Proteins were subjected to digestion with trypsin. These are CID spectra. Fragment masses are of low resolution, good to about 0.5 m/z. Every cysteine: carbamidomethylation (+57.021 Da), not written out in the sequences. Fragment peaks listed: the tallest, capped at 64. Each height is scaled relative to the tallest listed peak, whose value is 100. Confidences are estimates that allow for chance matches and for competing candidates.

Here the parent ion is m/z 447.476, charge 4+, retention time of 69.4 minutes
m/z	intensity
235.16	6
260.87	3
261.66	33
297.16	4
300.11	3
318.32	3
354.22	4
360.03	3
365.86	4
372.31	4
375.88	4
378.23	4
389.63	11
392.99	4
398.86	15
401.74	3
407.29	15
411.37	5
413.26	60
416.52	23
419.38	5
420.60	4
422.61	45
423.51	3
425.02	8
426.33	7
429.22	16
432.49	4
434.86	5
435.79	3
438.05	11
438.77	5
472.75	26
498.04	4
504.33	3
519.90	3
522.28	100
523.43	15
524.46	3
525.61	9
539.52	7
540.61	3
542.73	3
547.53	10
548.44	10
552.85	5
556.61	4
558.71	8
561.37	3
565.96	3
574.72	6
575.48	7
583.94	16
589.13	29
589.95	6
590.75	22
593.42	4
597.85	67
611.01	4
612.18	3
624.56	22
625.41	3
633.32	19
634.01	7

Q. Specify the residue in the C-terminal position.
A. The residue is lysine (K).

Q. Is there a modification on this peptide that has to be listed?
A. Negative.

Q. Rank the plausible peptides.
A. QQDTKHELDVAPMFK - 99%

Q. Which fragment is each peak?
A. 261.66 (y4++) | 398.86 (b10+++) | 422.61 (b11+++) | 472.75 (y12+++ or b4+) | 522.28 (y4+) | 523.43 (y4+ 13C) | 525.61 (y9++) | 597.85 (b10++) | 633.32 (b11++)

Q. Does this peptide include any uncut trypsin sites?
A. 1, on the C-terminal side of K5.

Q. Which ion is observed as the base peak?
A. m/z 522.28, ion y4+, the last 4 residues (PMFK), charge 1+.

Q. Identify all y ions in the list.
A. y4 and y9.

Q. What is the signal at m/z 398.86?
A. At m/z 398.86 the ion is b10+++, which denotes the first 10 residues (QQDTKHELDV), charge 3+.